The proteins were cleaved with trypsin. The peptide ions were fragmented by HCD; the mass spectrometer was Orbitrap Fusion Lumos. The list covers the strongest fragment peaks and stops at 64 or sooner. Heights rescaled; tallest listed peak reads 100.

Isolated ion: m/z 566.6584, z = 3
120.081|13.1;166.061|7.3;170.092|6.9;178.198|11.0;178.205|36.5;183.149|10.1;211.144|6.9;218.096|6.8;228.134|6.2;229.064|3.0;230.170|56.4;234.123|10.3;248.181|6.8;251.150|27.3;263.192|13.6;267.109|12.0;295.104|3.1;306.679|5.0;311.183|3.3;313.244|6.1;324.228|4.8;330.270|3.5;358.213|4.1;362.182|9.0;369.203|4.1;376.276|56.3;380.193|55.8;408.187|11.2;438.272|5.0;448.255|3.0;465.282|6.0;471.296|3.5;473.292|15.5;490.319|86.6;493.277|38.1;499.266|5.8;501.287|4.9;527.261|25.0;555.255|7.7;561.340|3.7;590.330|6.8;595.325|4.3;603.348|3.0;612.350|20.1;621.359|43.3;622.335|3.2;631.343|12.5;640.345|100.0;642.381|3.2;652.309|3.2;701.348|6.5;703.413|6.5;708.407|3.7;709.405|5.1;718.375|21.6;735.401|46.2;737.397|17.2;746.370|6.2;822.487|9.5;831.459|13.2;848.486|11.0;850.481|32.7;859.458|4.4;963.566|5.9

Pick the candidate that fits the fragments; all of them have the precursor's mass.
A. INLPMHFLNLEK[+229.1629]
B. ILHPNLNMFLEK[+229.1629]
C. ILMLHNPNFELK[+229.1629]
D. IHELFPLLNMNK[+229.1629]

Candidate D: IHELFPLLNMNK[+229.1629].

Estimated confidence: 99%
Fragment assignments: {"120.081": "F immonium", "183.149": "int. PL-CO", "211.144": "int. PL", "228.134": "int. LN", "230.170": "tag ion", "251.150": "b2", "267.109": "int. HE", "311.183": "y3++", "324.228": "int. PLL", "358.213": "int. LFP", "362.182": "b3-H2O", "369.203": "b6++", "376.276": "y1", "380.193": "b3", "438.272": "int. PLLN", "465.282": "a4", "471.296": "int. LFPL", "473.292": "y2-NH3", "490.319": "y2", "493.277": "b4", "527.261": "int. HELF", "603.348": "y8++", "612.350": "a5", "621.359": "y3", "622.335": "b5-H2O", "640.345": "b5", "709.405": "a6", "718.375": "y4-NH3", "735.401": "y4", "737.397": "b6", "822.487": "a7", "831.459": "y5-NH3", "848.486": "y5", "850.481": "b7", "963.566": "b8"}